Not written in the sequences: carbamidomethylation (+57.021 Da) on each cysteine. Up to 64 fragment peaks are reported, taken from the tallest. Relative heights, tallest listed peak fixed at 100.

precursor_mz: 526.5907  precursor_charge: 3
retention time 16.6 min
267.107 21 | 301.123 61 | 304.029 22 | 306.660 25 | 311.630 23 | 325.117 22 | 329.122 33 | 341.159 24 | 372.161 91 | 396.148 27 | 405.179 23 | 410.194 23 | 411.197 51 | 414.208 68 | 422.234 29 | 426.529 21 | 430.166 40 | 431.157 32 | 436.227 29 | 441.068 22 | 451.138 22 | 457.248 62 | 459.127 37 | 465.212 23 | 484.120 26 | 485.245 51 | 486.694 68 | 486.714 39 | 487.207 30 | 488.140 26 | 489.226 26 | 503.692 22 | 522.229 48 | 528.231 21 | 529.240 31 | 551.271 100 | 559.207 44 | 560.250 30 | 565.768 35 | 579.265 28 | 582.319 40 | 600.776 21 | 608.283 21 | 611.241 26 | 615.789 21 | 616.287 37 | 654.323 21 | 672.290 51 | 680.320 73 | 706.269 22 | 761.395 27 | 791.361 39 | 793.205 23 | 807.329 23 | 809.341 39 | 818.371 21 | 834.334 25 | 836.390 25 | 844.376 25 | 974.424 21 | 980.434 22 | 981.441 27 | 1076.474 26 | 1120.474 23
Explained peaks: y3 (422.234), y4 (551.271), y5 (680.320), y7 (980.434), y9^2+ (615.789), b4 (485.245), b6 (761.395), y8-17 (1076.474), a4 (457.248), y7 13C (981.441)
Interpretation: LAYHIYHEEFQK (0.90)
Modified residues: none
Formula: C75H104N18O20
Calculated mass: 1576.7674 Da
Precursor error: -10.9 ppm
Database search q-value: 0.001
Order not fixed by the main ion series: L1-Y3, F10-K12

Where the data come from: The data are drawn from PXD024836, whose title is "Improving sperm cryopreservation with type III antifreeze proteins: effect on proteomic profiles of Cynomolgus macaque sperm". The sample: organism: Macaca fascicularis; material: sperm. The peptides come from proteins digested with trypsin. Analysis was carried out on timsTOF Pro.